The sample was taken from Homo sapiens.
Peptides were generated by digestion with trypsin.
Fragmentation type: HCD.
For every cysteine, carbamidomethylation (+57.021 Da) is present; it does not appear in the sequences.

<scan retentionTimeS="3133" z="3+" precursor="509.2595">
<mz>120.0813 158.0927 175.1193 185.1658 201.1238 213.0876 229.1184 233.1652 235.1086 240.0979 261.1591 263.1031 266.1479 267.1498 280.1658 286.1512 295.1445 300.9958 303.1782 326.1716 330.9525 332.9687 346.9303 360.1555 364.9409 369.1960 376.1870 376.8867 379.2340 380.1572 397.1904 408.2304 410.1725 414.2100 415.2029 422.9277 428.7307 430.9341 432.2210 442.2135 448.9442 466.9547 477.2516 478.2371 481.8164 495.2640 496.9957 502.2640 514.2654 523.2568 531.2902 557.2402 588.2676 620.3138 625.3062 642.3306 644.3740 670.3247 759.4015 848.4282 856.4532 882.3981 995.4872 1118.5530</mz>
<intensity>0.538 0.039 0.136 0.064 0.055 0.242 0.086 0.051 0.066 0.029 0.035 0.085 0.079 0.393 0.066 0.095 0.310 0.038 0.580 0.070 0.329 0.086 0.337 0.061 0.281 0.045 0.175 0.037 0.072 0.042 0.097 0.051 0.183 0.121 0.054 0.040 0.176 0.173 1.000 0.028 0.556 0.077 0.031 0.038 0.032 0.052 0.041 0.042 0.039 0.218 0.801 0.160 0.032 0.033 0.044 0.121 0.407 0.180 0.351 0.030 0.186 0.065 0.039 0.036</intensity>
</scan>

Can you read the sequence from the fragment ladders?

Taking the precursor at m/z 509.2595 with its charge of 3+, we get a neutral mass of 1524.757 Da.

y ladder as read from the C-terminus, with water plus a proton (19.018) as the base:
y1 175.1193: +156.1015 = R
y2 303.1782: +128.0589 = Q
y3 432.2210: +129.0428 = E
y4 531.2902: +99.0692 = V
y5 644.3740: +113.0838 = L/I
y6 759.4015: +115.0275 = D
y7 856.4532: +97.0517 = P
y9 1118.5530: +262.0998 = tentatively D + F, or M + M, order unknown
MH+ exceeds the last y ion by 407.21, corresponding to a gap that this step does not resolve

b series, read from the N-terminus, beginning at a proton (1.007):
b2 295.1445: +294.1372 = perhaps F + F
b3 408.2304: +113.0859 = L/I
b4 523.2568: +115.0264 = D
b5 670.3247: +147.0679 = F
b7 882.3981: +212.0734 = tentatively D + P, order unknown
b8 995.4872: +113.0891 = L/I

Partial sequence: (294.1372 Da)LDFPDLVEQR. Leu and Ile weigh the same, so both are written L.

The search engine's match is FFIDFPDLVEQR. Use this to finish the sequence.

FF accounts for the 294.1372 gap (calc. 294.137).
Its calculated mass is 1524.761 Da, and the precursor gives 1524.757.

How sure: 0.99
Matched peaks: [(432.2210, "y3"), (531.2902, "y4"), (303.1782, "y2"), (120.0813, "Imm-F"), (644.3740, "y5"), (267.1498, "a2"), (759.4015, "y6"), (295.1445, "b2"), (213.0876, "int PD"), (523.2568, "b4"), (856.4532, "y7"), (670.3247, "b5"), (428.7307, "y7^2"), (376.1870, "int FID"), (175.1193, "y1"), (642.3306, "a5"), (414.2100, "y3-H2O"), (286.1512, "y2-NH3"), (229.1184, "int ID"), (263.1031, "int DF"), (266.1479, "y4^2"), (326.1716, "int PDL"), (235.1086, "int DF-CO"), (882.3981, "b7"), (360.1555, "int DFP"), (201.1238, "int ID-CO"), (495.2640, "a4"), (233.1652, "int FI-CO"), (408.2304, "b3"), (502.2640, "y8^2"), (514.2654, "y4-NH3"), (158.0927, "y1-NH3"), (995.4872, "b8"), (1118.5530, "y9"), (261.1591, "int FI")]